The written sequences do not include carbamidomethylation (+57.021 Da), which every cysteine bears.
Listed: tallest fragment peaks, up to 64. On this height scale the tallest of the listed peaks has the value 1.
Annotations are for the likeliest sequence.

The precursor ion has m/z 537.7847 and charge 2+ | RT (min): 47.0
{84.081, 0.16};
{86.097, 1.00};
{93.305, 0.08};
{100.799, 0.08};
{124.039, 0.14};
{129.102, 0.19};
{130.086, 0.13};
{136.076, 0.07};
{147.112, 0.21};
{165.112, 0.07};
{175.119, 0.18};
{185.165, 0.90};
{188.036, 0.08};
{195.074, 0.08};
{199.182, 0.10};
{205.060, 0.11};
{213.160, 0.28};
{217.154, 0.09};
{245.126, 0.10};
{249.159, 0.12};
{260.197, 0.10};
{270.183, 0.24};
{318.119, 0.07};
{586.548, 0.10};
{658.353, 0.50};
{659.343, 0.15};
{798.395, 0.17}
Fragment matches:
175.119	y1
658.353	y6
213.160	b2
270.183	b3
185.165	a2
86.097	immonium L/I
Best match: VIGM(ox)PGDTIR - strong, 90%
Calculated mass: 1073.5539 Da; Error: +0.9 ppm; Share of listed intensity explained: 56%; Backbone bonds with an ion: 4 of 9; Organism: Streptococcus pneumoniae; Residues whose order the peaks leave open: V1-I2, P5-I9

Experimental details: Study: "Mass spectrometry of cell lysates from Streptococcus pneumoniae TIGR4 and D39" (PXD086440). The study covers Streptococcus pneumoniae TIGR4 and Streptococcus pneumoniae D39. Cell lysates of Streptococcus pneumoniae strains TIGR4, a TIGR4 prp deletion mutant and D39 were fractionated by size-exclusion chromatography to identify an unknown protease. Protein bands from SDS-PAGE of the collected fractions were excised and identified by LC-MS/MS. Digest: trypsin. Measurements were performed with Q Exactive HF as the instrument.